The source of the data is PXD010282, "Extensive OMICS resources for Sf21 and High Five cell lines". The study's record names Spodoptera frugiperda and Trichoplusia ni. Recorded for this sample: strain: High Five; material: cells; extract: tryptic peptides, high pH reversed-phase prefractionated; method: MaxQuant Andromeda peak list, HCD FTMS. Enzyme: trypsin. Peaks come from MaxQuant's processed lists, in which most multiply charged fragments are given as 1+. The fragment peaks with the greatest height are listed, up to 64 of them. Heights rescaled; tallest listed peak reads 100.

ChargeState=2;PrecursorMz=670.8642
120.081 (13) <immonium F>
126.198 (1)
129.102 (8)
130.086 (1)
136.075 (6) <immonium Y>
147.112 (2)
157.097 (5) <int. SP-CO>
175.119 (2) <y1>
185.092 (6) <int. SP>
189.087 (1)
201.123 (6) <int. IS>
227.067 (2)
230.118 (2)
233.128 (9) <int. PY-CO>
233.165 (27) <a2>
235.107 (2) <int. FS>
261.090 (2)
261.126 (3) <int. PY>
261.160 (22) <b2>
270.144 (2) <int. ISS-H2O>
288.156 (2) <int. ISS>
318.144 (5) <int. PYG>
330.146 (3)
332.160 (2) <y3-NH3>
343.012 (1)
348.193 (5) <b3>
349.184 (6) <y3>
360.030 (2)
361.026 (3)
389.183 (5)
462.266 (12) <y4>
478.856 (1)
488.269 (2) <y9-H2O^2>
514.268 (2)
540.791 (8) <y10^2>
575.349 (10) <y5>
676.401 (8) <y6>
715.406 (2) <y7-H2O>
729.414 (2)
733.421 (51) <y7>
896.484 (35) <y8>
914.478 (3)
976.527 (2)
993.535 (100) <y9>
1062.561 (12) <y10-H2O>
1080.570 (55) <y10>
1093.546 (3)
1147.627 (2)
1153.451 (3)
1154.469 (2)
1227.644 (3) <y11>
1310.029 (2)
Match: LFSPYGTIISSR 99%
Elemental formula: C62H97N15O18
Calculated mass: 1339.7136 Da
Bond coverage: 10 of 11
Observed mass: 1339.714 Da
Order not shown by the fragments: none